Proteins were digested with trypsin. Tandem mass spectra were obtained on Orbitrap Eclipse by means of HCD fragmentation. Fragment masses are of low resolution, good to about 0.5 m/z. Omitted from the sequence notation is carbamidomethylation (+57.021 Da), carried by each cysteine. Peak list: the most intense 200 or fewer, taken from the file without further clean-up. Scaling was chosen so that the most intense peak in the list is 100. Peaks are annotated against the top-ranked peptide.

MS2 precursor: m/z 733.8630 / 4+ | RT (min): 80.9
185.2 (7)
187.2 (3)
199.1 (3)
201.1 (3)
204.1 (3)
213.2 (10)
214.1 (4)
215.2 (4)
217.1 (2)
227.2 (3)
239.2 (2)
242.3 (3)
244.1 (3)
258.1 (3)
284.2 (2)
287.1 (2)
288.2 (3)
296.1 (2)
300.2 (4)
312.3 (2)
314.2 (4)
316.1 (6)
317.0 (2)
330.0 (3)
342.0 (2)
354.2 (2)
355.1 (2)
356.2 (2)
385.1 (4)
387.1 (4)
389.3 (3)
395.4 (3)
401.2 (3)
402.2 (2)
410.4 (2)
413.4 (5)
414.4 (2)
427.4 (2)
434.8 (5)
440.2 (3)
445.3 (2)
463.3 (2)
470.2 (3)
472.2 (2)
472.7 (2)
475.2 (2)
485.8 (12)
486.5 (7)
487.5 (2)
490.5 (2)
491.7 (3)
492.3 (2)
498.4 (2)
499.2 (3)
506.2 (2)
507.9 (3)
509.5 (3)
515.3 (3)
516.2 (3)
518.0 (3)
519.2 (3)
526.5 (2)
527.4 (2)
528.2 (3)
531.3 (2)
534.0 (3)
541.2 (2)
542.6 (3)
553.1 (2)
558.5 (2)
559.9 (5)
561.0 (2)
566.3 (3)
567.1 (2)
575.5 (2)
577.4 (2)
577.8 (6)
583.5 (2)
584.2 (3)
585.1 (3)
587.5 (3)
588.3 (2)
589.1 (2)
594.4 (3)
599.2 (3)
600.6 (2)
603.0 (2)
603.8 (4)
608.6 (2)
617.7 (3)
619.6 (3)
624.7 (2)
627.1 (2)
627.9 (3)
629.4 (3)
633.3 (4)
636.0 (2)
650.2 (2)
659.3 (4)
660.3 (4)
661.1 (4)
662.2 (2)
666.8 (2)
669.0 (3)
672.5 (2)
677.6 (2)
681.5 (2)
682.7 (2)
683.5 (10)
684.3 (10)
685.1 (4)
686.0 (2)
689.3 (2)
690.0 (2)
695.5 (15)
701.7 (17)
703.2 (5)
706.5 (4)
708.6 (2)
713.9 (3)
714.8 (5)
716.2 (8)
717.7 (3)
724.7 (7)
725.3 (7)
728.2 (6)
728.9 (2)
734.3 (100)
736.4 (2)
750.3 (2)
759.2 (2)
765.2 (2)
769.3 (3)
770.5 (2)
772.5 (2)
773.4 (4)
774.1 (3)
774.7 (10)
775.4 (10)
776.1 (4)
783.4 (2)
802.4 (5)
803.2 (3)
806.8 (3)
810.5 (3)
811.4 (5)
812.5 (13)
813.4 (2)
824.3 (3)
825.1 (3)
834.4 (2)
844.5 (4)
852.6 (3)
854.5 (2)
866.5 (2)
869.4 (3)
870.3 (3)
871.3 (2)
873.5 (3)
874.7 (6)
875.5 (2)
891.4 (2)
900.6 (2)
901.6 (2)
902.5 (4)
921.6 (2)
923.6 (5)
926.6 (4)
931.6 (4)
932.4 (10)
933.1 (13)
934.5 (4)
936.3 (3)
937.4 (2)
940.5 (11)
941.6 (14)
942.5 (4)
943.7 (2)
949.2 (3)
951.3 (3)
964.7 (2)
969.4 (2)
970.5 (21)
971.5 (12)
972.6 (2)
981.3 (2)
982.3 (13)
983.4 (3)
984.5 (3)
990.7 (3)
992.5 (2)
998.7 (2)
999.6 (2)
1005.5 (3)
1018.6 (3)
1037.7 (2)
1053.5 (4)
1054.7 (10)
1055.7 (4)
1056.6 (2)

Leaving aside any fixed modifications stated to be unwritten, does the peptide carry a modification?
The answer is no.

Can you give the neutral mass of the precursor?
The calculation (m/z − 1.00728) × 4 returns 2931.423 Da.

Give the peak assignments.
y2 +IR at 288.2, y3 +L at 401.2, y4 +D at 516.2, y7 +SAQ at 802.4, y8 +A at 873.5, y9 +P at 970.5, y9²⁺ at 485.8, y25³⁺ at 940.5, b13²⁺ at 774.7, b16²⁺ +VTD at 932.4, b17²⁺ +V at 982.3, y7 isotope at 803.2, y9 isotope at 971.5

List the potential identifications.
IMNHEDHLQFPADVTDVPASAQDLIR, probability 99%

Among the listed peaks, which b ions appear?
b13, b16 and b17.